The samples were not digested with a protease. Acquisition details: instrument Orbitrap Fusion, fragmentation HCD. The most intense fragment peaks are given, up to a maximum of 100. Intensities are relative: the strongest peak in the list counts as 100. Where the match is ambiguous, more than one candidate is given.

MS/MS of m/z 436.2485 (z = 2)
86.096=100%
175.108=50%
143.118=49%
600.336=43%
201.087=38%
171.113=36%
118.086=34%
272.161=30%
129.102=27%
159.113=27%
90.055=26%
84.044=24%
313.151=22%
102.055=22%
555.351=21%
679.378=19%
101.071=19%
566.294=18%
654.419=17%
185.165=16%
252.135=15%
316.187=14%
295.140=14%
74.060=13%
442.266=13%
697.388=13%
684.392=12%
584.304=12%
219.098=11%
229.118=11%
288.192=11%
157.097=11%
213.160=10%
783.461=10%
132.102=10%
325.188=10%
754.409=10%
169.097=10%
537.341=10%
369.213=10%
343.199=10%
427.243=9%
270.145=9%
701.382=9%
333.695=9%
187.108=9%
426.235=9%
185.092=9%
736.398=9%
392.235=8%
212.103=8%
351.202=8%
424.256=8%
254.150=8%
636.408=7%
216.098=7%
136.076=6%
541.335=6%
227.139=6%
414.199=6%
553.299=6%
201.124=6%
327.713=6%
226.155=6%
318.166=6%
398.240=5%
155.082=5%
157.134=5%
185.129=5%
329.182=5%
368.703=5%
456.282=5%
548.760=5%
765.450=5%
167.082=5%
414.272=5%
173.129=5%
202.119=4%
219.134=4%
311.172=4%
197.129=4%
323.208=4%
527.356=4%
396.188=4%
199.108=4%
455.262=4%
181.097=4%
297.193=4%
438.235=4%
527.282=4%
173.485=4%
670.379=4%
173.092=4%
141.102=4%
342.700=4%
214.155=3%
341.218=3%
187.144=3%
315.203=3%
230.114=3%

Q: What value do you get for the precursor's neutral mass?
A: Taking the proton mass 1.00728 off the m/z and then multiplying by 2 gives 870.482 Da.

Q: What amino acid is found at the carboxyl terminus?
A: Valine, i.e. V.

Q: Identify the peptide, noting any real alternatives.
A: GLTPSQIGV (prob. 0.99)

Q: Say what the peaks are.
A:
118.086 → y1
175.108 → y2
288.192 → y3
600.336 → y6
701.382 → y7
171.113 → b2
272.161 → b3
369.213 → b4
584.304 → b6
697.388 → b7
754.409 → b8
157.097 → y2-18
398.240 → y4-18
254.150 → b3-18
351.202 → b4-18
438.235 → b5-18
566.294 → b6-18
679.378 → b7-18
736.398 → b8-18
143.118 → a2
341.218 → a4
427.243 → parent-18^2
295.140 → int. PSQ-18
311.172 → int. SQI-18
313.151 → int. PSQ
329.182 → int. SQI
414.199 → int. TPSQ
426.235 → int. PSQI
74.060 → immonium T
84.044 → immonium Q-17
86.096 → immonium L/I
101.071 → immonium Q

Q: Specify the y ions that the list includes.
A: y1, y2, y3, y6 and y7.

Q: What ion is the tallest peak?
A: m/z 86.096 is immonium L/I: the immonium ion of leucine or isoleucine.